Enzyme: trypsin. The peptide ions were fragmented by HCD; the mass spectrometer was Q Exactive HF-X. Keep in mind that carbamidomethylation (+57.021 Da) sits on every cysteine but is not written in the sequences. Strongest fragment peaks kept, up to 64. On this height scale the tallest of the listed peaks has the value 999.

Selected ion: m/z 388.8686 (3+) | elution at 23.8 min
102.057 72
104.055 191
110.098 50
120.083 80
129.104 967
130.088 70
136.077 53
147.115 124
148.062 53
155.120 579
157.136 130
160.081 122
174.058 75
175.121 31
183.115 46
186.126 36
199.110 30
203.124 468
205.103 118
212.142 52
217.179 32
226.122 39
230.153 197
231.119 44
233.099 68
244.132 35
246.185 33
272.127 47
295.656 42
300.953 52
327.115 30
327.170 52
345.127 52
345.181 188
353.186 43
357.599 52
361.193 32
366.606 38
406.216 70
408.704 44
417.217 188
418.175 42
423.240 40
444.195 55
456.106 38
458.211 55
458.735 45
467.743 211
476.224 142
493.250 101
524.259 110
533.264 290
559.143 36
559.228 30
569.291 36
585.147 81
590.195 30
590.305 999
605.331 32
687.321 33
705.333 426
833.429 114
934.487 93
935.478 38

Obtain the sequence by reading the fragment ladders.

A precursor at m/z 388.8686 with charge 3+ means a neutral mass of 1163.584 Da.

We read the y series from the C-terminus, starting from water plus a proton (19.018):
y1 147.115: +128.097 = K
y2 246.185: +99.070 = V
y3 406.216: +160.031 = C(+57.02)
y4 493.250: +87.034 = S
y5 590.305: +97.055 = P
y6 705.333: +115.028 = D
y7 833.429: +128.096 = K
y8 934.487: +101.058 = T
Subtract the last y ion from the whole peptide (MH+): 230.10 = a gap, perhaps E + T, or M + V

These steps get as far as {230.10}TKDPSCVK, leaving the gaps open.

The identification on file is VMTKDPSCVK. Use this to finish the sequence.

230.10: VM, 230.109 by calculation
The whole peptide comes to 1163.568 Da, against 1163.584 measured.

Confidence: 0.99
Annotation:
| m/z | ion |
|---|---|
| 104.055 | imm. M |
| 129.104 | y1-H2O |
| 130.088 | y1-NH3 |
| 147.115 | y1 |
| 203.124 | a2 |
| 205.103 | int(MT-CO) |
| 212.142 | int(TK-H2O) |
| 230.153 | int(TK) |
| 231.119 | b2 |
| 233.099 | int(MT) |
| 244.132 | int(KD) |
| 246.185 | y2 |
| 295.656 | y5 2+ |
| 327.115 | int(PSC-H2O) |
| 327.170 | int(TKD-H2O) |
| 345.127 | int(PSC) |
| 345.181 | int(TKD) |
| 361.193 | int(MTK) |
| 406.216 | y3 |
| 408.704 | y7-NH3 2+ |
| 417.217 | y7 2+ |
| 444.195 | int(PSCV) |
| 458.735 | y8-H2O 2+ |
| 467.743 | y8 2+ |
| 476.224 | y4-NH3 |
| 493.250 | y4 |
| 524.259 | y9-H2O 2+ |
| 533.264 | y9 2+ |
| 590.305 | y5 |
| 687.321 | y6-H2O |
| 705.333 | y6 |
| 833.429 | y7 |
| 934.487 | y8 |